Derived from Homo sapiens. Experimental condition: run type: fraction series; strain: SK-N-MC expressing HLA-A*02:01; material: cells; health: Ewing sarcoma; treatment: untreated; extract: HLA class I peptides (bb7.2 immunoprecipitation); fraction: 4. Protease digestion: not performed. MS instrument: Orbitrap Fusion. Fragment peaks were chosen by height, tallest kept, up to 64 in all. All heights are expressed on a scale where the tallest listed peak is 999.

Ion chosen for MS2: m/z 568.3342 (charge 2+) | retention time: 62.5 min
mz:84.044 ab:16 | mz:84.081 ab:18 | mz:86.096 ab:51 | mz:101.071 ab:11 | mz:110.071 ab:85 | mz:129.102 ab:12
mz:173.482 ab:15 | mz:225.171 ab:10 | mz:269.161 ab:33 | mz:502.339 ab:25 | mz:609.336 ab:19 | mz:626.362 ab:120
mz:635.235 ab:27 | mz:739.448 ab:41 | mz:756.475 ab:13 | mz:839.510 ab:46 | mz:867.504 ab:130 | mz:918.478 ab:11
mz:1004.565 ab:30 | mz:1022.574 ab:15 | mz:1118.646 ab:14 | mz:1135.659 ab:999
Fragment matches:
269.161: y2 +HL
626.362: b5
739.448: b6 +I
867.504: b7 +Q
1004.565: b8 +H
609.336: b5-NH3
839.510: a7
1135.659: prec
84.044: Q-NH3 immonium
86.096: L/I immonium
101.071: Q immonium
110.071: H immonium
Match: RLQIDIQHL [very strong, 99%]
Mods: none
Elemental formula: C50H86N16O14
Bonds covered: 4 of 8
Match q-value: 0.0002
Neutral mass: 1134.654 Da